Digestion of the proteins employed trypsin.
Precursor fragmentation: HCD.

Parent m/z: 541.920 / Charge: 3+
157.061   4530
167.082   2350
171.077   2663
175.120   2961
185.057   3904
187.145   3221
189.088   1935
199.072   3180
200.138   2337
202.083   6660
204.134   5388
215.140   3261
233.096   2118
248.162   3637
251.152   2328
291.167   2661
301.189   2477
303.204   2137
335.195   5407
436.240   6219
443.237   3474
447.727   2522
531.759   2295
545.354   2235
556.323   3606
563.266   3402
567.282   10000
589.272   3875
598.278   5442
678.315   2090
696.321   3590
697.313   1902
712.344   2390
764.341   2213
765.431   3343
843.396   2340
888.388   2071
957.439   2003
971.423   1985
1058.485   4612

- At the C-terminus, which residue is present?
  Lysine, K.

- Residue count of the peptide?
  Peptide length = 14 residues.

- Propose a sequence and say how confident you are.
  SNNIHTNFEMTSTK
How sure: firm, 99%

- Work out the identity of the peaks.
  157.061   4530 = unassigned
167.082   2350 = unassigned
171.077   2663 = internal-TS-H2O
175.120   2961 = unassigned
185.057   3904 = b2-NH3
187.145   3221 = unassigned
189.088   1935 = internal-TS
199.072   3180 = unassigned
200.138   2337 = unassigned
202.083   6660 = b2
204.134   5388 = unassigned
215.140   3261 = unassigned
233.096   2118 = internal-MT
248.162   3637 = y2
251.152   2328 = internal-IH
291.167   2661 = unassigned
301.189   2477 = unassigned
303.204   2137 = unassigned
335.195   5407 = y3
436.240   6219 = y4
443.237   3474 = unassigned
447.727   2522 = unassigned
531.759   2295 = unassigned
545.354   2235 = unassigned
556.323   3606 = unassigned
563.266   3402 = unassigned
567.282   10000 = y5
589.272   3875 = y10-H2O++
598.278   5442 = y10++
678.315   2090 = y6-H2O
696.321   3590 = y6
697.313   1902 = unassigned
712.344   2390 = unassigned
764.341   2213 = b7-NH3
765.431   3343 = unassigned
843.396   2340 = y7
888.388   2071 = unassigned
957.439   2003 = y8
971.423   1985 = unassigned
1058.485   4612 = y9